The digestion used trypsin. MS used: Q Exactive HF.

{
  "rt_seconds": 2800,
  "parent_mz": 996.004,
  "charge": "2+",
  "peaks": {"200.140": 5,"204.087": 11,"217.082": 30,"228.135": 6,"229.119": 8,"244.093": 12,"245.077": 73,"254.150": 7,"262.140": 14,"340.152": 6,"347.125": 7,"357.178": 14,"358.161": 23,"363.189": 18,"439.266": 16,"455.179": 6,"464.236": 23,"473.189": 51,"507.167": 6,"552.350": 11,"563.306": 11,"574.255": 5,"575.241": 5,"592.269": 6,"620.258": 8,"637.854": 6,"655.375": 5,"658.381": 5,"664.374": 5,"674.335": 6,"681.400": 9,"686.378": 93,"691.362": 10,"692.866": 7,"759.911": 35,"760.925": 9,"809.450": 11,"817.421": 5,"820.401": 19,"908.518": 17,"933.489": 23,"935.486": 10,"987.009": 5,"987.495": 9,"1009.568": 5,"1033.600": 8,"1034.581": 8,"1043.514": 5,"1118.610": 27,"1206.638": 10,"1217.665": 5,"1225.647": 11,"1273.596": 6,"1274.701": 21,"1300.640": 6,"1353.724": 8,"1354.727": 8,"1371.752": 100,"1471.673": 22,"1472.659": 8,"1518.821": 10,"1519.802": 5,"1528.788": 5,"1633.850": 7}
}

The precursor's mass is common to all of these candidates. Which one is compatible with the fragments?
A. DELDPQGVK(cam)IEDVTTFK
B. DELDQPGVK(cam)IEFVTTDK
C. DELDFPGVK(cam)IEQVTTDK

C - DELDFPGVK(cam)IEQVTTDK.

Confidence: highly likely
Marked peaks:
262.140	y2 +DK
363.189	y3 +T
464.236	y4 +T
563.306	y5 +V
691.362	y6 +Q
820.401	y7 +E
933.489	y8 +I
1118.610	y9 +K(cam)
1217.665	y10 +V
1274.701	y11 +G
637.854	y11^2
1371.752	y12 +P
686.378	y12^2
1518.821	y13 +F
759.911	y13^2
1633.850	y14 +D
817.421	y14^2
245.077	b2 +DE
358.161	b3 +L
473.189	b4 +D
620.258	b5 +F
1300.640	b11
674.335	y6-17
1353.724	y12-18
1354.727	y12-17
340.152	b3-18
455.179	b4-18
217.082	a2
987.009	parent-18^2
987.495	parent-17^2
200.140	int QV-28
228.135	int QV
229.119	int LD
254.150	int PGV
357.178	int EQV
439.266	int PGVK(cam)
552.350	int PGVK(cam)I